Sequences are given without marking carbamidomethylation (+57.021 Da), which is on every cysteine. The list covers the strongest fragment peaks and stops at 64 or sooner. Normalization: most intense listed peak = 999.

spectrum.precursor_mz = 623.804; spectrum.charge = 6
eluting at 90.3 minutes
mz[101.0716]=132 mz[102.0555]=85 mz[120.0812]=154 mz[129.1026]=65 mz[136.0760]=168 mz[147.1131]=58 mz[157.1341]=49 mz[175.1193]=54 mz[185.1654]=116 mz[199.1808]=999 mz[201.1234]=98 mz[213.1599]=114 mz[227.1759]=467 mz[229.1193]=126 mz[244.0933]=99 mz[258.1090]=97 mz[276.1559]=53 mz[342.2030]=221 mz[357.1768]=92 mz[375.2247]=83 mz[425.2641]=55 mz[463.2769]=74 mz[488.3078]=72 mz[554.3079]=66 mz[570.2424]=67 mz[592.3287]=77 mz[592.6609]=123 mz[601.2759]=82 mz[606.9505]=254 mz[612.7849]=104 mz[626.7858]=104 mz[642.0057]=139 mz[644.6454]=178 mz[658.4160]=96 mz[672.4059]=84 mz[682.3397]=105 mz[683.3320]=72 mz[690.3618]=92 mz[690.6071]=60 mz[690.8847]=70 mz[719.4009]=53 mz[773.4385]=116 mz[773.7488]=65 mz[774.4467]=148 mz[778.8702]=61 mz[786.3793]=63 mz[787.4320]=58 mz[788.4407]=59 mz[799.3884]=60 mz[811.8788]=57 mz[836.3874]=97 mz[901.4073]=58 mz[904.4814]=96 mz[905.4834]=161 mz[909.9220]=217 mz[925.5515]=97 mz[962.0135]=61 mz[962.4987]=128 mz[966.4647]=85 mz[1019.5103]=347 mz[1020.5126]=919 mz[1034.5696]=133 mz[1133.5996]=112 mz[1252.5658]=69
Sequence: IDQLECDHQLIQEALIFDNKHTNYNMEHIR, secure, 99%
Modifications: only the fixed ones | Molecular formula: C161H249N47O52S2 | Bond coverage: 15 of 29 | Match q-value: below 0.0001 | From protein: Alpha-actinin-1 (Actn1, Q7TPR4) | Residues: 685-714 | Species: Mus musculus | Precursor neutral mass: 3736.780 Da
Fragment matches: immonium Q (101.0716) | immonium E (102.0555) | immonium F (120.0812) | immonium Y (136.0760) | y_1 (175.1193) | a_2 (201.1234) | b_2 (229.1193) | b_3 (357.1768) | y_3 (425.2641) | y_4 (554.3079) | b_9++ (570.2424) | y_14+++ (606.9505) | b_10++ (626.7858) | y_15+++ (644.6454) | y_16+++ (682.3397) | b_11++ (683.3320) | y_12++ (778.8702) | y_6 (799.3884) | b_13++ (811.8788) | y_13++ (836.3874) | y_14-NH3++ (901.4073) | y_14++ (909.9220) | y_15++ (966.4647) | b_10 (1252.5658)
Probably mixed in: LLDMDGIIVEK (2+), giving y_1 (147.1131) | b_2 (227.1759) | y_2 (276.1559) | b_3 (342.2030) | y_3 (375.2247) | y_4 (488.3078) | y_6 (658.4160) | y_7 (773.4385) | y_8 (904.4814) | y_9 (1019.5103)

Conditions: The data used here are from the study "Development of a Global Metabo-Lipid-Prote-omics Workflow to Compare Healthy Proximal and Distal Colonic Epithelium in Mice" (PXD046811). The sample was taken from Mus musculus. Conditions of this sample: genotype: wild type; health: healthy. Digestion protease: trypsin. Spectra were acquired by HCD fragmentation; the instrument was Q Exactive HF-X.